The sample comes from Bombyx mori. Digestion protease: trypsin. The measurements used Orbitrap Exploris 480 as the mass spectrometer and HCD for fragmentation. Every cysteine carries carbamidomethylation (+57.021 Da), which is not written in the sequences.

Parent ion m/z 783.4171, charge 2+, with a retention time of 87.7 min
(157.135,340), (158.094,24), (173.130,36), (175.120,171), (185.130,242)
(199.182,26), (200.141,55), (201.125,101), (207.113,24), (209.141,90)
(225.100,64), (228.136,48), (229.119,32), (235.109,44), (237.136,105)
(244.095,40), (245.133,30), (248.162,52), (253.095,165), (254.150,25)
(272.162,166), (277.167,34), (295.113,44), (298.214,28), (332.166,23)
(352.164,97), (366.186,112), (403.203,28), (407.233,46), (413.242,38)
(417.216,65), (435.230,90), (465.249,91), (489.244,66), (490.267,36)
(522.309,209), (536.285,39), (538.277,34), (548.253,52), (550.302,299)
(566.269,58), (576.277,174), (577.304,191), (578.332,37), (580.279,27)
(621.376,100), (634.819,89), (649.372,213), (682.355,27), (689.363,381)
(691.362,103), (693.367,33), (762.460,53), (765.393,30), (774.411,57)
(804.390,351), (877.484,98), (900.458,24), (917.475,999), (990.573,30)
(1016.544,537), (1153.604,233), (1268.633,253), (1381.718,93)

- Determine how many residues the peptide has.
  The peptide has 14 residues.

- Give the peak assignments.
  175.120 y1+ +R; 489.244 y4+ +GQE; 576.277 y5+ +S; 689.363 y6+ +I; 804.390 y7+ +D; 917.475 y8+ +L; 1016.544 y9+ +V; 1153.604 y10+ +H; 577.304 y10++; 1268.633 y11+ +D; 634.819 y11++; 1381.718 y12+ +I; 691.362 y12++; 185.130 b2+ +AI; 298.214 b3+ +I; 413.242 b4+ +D; 550.302 b5+ +H; 649.372 b6+ +V; 762.460 b7+ +L; 877.484 b8+ +D; 990.573 b9+ +I; 158.094 y1-NH3+; 682.355 y12-H2O++; 157.135 a2+; 522.309 a5+; 621.376 a6+; 774.411 p-H2O++; 173.130 internal-IS-CO; 201.125 internal-IS; 209.141 internal-HV-CO; 225.100 internal-DH-CO; 229.119 internal-ID; 237.136 internal-HV; 253.095 internal-DH; 352.164 internal-DHV; 465.249 internal-IDHV

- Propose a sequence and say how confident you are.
    AIIDHVLDISGQER: 90%

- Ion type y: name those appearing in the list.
  y1, y4, y5, y6, y7, y8, y9, y10, y11 and y12.